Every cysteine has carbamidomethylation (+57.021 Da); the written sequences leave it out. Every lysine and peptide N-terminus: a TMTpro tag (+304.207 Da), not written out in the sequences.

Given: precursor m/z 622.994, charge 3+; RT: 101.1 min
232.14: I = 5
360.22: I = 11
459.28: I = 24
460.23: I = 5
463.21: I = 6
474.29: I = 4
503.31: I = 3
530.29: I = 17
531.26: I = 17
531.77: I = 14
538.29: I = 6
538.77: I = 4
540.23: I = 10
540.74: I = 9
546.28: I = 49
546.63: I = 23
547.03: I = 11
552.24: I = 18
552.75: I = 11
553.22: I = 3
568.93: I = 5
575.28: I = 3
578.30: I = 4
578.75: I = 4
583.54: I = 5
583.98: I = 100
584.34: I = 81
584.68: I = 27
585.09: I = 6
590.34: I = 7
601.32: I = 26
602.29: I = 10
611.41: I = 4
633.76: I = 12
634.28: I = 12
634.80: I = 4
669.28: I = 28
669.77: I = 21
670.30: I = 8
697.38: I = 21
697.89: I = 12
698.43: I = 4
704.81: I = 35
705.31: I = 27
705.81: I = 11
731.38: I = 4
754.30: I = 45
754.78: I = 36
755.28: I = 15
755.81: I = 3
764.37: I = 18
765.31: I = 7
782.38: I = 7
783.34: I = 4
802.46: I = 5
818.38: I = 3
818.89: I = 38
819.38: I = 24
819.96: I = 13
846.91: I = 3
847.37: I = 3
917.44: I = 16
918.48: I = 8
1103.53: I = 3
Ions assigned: {"232.14": "y2", "360.22": "y3", "459.28": "y4", "460.23": "y4 isotope", "503.31": "b2-H2O", "530.29": "y5", "552.24": "b7^2", "568.93": "y10^2", "584.34": "y6-NH3", "590.34": "a3", "601.32": "y6", "602.29": "y6 isotope", "634.28": "b8^2", "669.28": "b9^2", "704.81": "b10^2", "731.38": "b4", "754.30": "b11^2", "764.37": "y7", "765.31": "y7 isotope", "802.46": "b5", "818.89": "b12^2", "846.91": "b13^2", "917.44": "b6", "918.48": "b6 isotope", "1103.53": "b7"}
Best match: DTPLADWYAAVQGR
Estimated probability: 99%
Close rivals: none in contention
Modifications: only the fixed ones
Chemical formula: C78[13C]7H128N20[15N]2O25
Theoretical neutral mass: 1865.9597 Da
Intensity explained: 44%
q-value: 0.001
From protein: Lactosylceramide 4-alpha-galactosyltransferase (A4GALT, G7N441)
Organism: Macaca mulatta
Measured neutral mass: 1865.960 Da
Order not fixed by the main ion series: D1-L4

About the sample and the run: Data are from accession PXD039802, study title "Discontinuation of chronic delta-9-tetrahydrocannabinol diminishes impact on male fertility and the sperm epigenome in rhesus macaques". Organism of origin: Macaca mulatta. Conditions of this sample: run type: fraction series; material: seminal fluid; mixed conditions: pre-THC, moderate THC, heavy THC and post-discontinuation samples plus pooled reference. The proteins underwent trypsin digestion. MS used: Orbitrap Fusion. Fragment m/z values are accurate only to about 0.5.